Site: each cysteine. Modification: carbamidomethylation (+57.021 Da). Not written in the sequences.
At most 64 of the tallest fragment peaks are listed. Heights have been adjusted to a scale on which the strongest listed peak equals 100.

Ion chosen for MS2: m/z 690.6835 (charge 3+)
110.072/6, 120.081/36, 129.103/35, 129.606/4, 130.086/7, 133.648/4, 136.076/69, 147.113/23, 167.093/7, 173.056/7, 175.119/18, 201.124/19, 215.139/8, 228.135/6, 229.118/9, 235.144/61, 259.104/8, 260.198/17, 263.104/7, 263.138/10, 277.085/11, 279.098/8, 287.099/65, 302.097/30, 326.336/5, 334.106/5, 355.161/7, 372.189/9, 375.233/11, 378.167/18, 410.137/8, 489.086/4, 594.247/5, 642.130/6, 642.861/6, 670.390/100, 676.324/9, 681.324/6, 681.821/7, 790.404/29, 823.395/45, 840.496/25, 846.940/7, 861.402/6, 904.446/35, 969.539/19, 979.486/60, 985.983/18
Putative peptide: VYDIDTQFQNSKEELLK
Assignment confidence: probable, 90%
Monoisotopic mass: 2069.0317 Da; Mass error: -1.5 ppm; Share of listed intensity explained: 39%; Bonds covered: 6 of 16; Precursor neutral mass: 2069.029 Da; Order not fixed by the main ion series: D5-L15
Peak assignments: 120.081 = imm F, 129.103 = y1-H2O, 130.086 = y1-NH3, 136.076 = imm Y, 147.113 = y1, 235.144 = a2, 260.198 = y2, 263.138 = b2, 378.167 = b3, 790.404 = y13++, 846.940 = y14++, 904.446 = y15++, 985.983 = y16++
Probable co-eluting peptide: FDM(ox)EGLPADLVR, 2+, precursor 689.84. Ions: 175.119 = y1, 263.104 = b2, 410.137 = b3, 670.390 = y6, 840.496 = y8, 969.539 = y9

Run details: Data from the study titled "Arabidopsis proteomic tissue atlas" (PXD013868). Sample species: Arabidopsis thaliana. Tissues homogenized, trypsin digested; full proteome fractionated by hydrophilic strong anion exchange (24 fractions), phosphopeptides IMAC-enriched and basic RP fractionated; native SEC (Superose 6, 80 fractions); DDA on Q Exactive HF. Sample conditions: strain: Columbia-0; genotype: wild type. Peptides were produced with trypsin as the protease. Precursors were fragmented using HCD; instrument: Q Exactive HF.